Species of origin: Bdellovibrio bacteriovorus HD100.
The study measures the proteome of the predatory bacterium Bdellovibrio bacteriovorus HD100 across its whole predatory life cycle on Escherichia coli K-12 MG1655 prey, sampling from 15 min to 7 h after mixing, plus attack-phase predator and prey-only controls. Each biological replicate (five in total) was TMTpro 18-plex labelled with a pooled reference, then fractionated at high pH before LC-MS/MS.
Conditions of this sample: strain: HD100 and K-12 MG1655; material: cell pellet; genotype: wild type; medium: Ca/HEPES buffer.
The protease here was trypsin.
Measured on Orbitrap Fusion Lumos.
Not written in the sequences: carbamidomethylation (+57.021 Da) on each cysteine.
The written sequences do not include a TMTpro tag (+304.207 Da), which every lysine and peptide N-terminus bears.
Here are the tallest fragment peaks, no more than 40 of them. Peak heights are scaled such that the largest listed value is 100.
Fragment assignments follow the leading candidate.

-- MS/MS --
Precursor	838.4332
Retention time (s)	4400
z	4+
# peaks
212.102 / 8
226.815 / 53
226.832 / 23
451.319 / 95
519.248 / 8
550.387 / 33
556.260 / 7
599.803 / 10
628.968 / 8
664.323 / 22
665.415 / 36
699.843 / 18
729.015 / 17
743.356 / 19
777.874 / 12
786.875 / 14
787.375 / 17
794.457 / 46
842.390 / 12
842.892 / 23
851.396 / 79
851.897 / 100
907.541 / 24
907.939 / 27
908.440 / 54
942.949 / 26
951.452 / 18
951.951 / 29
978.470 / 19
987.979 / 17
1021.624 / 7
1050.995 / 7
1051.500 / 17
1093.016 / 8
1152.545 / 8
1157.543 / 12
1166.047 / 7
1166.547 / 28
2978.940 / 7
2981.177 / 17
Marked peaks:
851.897: b13++ isotope
451.319: y1
851.396: b13++
908.440: b14++ isotope
794.457: y4
665.415: y3
550.387: y2
951.951: b15++ isotope
907.939: b14++
942.949: b15-NH3++
907.541: y5
842.892: b13-H2O++ isotope
664.323: b9++
743.356: b11++
699.843: b10++
951.452: b15++
787.375: b12++ isotope
1051.500: b17++ isotope
786.875: b12++
1157.543: b19-NH3++
842.390: b13-H2O++
777.874: b12-H2O++
599.803: b8++
1093.016: b18-NH3++
1050.995: b17++
1166.047: b19++
Rank 1: RGAEYTSEEASSEISAQTEIIEDVK
Assignment confidence: 0.99
Other possibilities: none close
Modifications: only the fixed ones
Chemical formula: C130[13C]14H234N32[15N]4O54
Precursor mass error: +0.4 ppm
Bonds covered: 15 of 24
Source protein: Uncharacterized protein (Bd0161, Q6MRC7)
Location: 425-449
Order not fixed by the main ion series: R1-E8, A16-Q17, T18-E19